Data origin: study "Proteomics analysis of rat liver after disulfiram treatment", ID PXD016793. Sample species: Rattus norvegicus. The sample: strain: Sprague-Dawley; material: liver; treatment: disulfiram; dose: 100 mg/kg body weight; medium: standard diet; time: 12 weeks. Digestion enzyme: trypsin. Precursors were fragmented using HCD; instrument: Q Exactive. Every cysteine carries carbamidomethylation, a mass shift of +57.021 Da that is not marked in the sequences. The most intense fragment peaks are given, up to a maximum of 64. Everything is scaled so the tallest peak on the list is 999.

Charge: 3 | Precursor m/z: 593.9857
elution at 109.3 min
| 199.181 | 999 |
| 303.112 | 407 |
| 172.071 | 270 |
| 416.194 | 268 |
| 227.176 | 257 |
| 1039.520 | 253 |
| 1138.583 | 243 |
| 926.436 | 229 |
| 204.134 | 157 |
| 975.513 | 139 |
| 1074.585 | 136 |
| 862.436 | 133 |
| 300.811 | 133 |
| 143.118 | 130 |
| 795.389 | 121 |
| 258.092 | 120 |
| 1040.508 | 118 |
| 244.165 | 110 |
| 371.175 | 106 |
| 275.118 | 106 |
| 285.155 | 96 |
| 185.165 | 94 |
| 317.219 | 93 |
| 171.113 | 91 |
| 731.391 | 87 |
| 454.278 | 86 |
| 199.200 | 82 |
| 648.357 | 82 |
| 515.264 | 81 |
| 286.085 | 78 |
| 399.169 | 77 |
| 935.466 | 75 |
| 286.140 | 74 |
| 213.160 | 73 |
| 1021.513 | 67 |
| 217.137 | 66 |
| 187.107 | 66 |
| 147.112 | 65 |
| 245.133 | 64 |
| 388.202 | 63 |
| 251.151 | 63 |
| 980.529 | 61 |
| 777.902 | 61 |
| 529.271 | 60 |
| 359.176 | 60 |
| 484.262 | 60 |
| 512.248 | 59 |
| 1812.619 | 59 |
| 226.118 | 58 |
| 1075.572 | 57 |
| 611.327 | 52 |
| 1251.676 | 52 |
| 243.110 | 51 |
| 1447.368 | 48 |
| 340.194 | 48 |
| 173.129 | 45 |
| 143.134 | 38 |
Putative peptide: LLGNMIVIMM(+15.99)GHHLGK (secure)
Monoisotopic mass: 1778.9358 Da; Explained intensity: 69%; Observed mass: 1778.935 Da
Interpreted peaks: 143.118 = int(LG-CO); 147.112 = y1; 171.113 = int(LG); 172.071 = int(GN); 185.165 = int(IV-CO); 187.107 = y2-NH3; 199.181 = a2; 204.134 = y2; 213.160 = int(IV); 217.137 = int(MI-CO); 227.176 = b2; 245.133 = int(MI); 251.151 = int(HL); 285.155 = int(LGN); 303.112 = int(GNM); 317.219 = y3; 359.176 = int(NMI); 416.194 = int(LGNM); 454.278 = y4; 512.248 = b5-NH3; 648.357 = y6; 731.391 = y7-CH4SO; 795.389 = y7; 862.436 = y8-CH4SO; 926.436 = y8; 1039.520 = y9; 1074.585 = y10-CH4SO; 1138.583 = y10; 1251.676 = y11